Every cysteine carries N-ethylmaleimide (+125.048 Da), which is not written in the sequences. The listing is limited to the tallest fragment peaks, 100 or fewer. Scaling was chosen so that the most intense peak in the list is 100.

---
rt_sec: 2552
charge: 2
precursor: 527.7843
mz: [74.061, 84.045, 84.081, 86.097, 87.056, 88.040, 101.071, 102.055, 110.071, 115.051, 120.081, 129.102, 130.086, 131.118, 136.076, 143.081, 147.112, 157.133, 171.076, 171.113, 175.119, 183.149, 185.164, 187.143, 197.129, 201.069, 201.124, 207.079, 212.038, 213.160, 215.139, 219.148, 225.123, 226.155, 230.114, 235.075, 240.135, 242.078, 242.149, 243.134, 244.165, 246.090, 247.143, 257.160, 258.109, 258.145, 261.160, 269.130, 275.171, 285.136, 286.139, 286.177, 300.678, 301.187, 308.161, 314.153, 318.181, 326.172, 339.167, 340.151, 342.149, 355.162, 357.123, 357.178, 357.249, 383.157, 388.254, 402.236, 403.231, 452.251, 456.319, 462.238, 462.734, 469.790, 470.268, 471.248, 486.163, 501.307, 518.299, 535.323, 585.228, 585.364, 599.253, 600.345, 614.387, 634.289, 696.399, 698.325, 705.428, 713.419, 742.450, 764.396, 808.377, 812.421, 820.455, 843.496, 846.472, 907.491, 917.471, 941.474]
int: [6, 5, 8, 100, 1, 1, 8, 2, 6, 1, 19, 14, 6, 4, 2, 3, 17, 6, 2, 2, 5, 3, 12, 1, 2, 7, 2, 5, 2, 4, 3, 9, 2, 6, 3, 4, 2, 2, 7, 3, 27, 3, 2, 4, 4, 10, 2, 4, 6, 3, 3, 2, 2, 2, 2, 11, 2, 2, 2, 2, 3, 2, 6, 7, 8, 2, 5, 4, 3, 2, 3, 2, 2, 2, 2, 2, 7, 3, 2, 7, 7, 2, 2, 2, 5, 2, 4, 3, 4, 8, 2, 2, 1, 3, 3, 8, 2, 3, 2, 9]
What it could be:
1) ICQEVLPK - near certain
Modifications: only the fixed ones | Elemental formula: C47H79N11O14S | Precursor error: +1.1 ppm | Matched intensity: 50% | Cleavages seen: 7 of 7 | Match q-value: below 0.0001 | From protein: Glioblastoma amplified sequence (Nipsnap2, Q5RK08) | Protein's organism: Rattus norvegicus | Residues the ladder does not order: none
What each peak is: imm. E-H2O (84.045); imm. K-NH3 (84.081); imm. L/I (86.097); imm. Q (101.071); imm. E (102.055); y1-H2O (129.102); y1-NH3 (130.086); y1 (147.112); y2-H2O (226.155); y2 (244.165); a2 (314.153); QEV-H2O internal (339.167); b2 (342.149); QEV internal (357.178); y3 (357.249); y4 (456.319); y7-H2O++ (462.238); y7-NH3++ (462.734); y7++ (471.248); CQE internal (486.163); y5 (585.364); b4 (599.253); y6-NH3 (696.399); b5 (698.325); y6 (713.419); y7 (941.474)
Further peaks fit a co-eluting peptide: M[+15.9949]SDGLFLQK [z=2] - b2 (235.075); y2 (275.171); y3 (388.254); y4 (535.323); y6 (705.428); y7 (820.455); y8 (907.491)

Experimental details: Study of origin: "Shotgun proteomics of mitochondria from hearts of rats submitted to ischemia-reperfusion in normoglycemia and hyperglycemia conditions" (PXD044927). The sample derives from Rattus norvegicus. The enzyme used for digestion was trypsin. Acquisition instrument: Q Exactive HF.